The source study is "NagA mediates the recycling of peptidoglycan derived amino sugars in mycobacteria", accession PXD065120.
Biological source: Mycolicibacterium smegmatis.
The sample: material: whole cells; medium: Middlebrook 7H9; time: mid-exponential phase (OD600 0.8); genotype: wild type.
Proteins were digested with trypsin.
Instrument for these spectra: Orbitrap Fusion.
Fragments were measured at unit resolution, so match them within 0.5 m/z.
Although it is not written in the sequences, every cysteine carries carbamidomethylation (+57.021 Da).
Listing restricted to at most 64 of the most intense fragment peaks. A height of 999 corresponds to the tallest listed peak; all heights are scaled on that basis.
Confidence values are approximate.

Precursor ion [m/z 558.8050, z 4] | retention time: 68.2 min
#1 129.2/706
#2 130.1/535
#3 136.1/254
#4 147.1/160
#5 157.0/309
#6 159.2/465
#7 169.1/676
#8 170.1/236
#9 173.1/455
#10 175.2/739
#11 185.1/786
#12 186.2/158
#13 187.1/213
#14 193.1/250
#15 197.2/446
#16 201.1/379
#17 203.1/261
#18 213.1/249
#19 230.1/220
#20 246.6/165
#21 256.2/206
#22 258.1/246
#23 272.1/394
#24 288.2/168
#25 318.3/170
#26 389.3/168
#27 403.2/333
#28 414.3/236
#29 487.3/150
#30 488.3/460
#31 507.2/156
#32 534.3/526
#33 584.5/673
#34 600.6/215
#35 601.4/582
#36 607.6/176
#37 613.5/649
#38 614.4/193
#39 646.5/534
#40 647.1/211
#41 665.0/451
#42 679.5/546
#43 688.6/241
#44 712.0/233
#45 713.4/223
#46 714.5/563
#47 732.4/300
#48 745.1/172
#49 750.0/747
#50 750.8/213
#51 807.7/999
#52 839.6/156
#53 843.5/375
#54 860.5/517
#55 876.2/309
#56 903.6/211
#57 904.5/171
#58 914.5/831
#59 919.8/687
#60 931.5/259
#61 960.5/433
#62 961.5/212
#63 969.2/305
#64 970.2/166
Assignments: y1 +R = 175.2, y3 +LD = 403.2, y10²⁺ = 600.6, y11²⁺ +E = 665.0, y13²⁺ +GL = 750.0, y14²⁺ +D = 807.7, y15²⁺ +H = 876.2, y15³⁺ = 584.5, y16²⁺ +S = 919.8, y16³⁺ = 613.5, y17²⁺ +V = 969.2, y17³⁺ = 646.5, y19³⁺ +PV = 712.0, b2 +VP = 197.2, b13²⁺ = 688.6, y1-H2O = 157.0, y7-H2O = 839.6, a2 = 169.1, y18³⁺ or b13-H2O²⁺ = 679.5
What it could be:
#1 VPVVSHDGLEADRVELILDR 99%
Theoretical neutral mass: 2231.1910 Da; Precursor error: -0.0 ppm; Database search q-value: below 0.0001; Protein: Alanine--tRNA ligase (alaS, A0QWQ4); Protein positions: 487-506; Precursor neutral mass: 2231.191 Da; Order not shown by the fragments: G8-L9, A11-R13, V14-I17, L18-D19